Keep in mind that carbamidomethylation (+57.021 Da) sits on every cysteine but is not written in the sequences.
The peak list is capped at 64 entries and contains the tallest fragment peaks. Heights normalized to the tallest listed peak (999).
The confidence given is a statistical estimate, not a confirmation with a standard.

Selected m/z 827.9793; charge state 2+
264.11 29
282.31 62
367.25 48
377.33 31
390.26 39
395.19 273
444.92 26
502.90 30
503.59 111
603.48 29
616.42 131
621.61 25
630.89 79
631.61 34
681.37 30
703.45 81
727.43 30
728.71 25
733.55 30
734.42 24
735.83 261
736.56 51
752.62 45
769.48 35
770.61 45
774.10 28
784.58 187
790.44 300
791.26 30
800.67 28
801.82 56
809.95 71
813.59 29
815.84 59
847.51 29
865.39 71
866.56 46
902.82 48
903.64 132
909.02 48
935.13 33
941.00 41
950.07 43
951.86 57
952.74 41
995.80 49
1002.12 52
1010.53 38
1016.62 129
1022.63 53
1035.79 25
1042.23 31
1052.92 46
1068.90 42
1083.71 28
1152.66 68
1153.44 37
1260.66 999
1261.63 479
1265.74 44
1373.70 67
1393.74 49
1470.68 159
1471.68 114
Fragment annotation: y(11) 1260.66 | y(11) M+1 1261.63 | y(7) 790.44 | b(4) 395.19 | y(13)++ 735.83 | y(14)++ 784.58 | y(13) 1470.68 | y(8) 903.64 | y(5) 616.42 | y(9) 1016.62 | y(13) M+1 1471.68 | y(4) 503.59 | y(6) 703.45 | y(11)++ 630.89 | b(8) 865.39 | b(11) 1152.66 | y(12) 1373.70 | b(3) 282.31 | b(13) 1393.74 | a(4) 367.25 | b(8) M+1 866.56 | b(7) 752.62 | b(12) 1265.74 | y(3) 390.26 | b(4)-H2O 377.33 | y(7) M+1 791.26 | b(3)-H2O 264.11 | b(8)-H2O 847.51
Best match: SPPLPFLLSSLLQSR, very high, 99%
Modifications: none
Monoisotopic mass: 1653.9454 Da
Intensity explained: 75%
Cleavages seen: 12 of 14
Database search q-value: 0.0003
Measured neutral mass: 1653.944 Da

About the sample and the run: Material from Oryza sativa was analysed. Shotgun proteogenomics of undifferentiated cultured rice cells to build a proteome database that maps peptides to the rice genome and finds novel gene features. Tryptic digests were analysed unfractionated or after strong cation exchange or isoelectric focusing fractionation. The sample: material: undifferentiated cultured cells; extract: tryptic digest. Enzyme: trypsin. Data were collected on LTQ Orbitrap. Fragment tolerance: 0.5 m/z.